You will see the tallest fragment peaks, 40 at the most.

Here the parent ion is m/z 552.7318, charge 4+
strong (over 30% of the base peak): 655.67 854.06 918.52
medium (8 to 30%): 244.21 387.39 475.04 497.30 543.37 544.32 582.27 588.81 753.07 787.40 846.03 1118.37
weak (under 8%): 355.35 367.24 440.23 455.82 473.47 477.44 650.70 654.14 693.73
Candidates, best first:
1) TDGEGEDPEC[+57.0215]LGEGKM[+15.9949]ENPK (confidence 0.90)
Formula: C87H138N24O39S2
Monoisotopic mass: 2206.8994 Da
Precursor mass error: -0.6 ppm
Explained intensity: 25%
Cleavages seen: 5 of 19
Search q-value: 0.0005
Protein match: Immunity-related GTPase family Q protein (IRGQ, Q8WZA9)
Location: 331-350
Protein's organism: Homo sapiens
Measured neutral mass: 2206.898 Da
Residues the ladder does not order: T1-E6, P8-C10, L11-G12, E13-K15, M16-K20
Interpreted peaks: 244.21 is y2 or y4^2+; 475.04 is y8^2+; 588.81 is b6; 753.07 is y13^2+; 787.40 is b15^2+; 1118.37 is y10

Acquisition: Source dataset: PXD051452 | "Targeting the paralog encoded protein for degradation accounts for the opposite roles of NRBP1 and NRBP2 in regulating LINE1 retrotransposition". Sample species: Homo sapiens. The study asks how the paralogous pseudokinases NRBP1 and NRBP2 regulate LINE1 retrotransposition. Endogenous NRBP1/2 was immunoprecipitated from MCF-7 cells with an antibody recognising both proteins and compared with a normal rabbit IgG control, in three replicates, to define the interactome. Protease used: trypsin. Fragment m/z values are accurate only to about 0.5.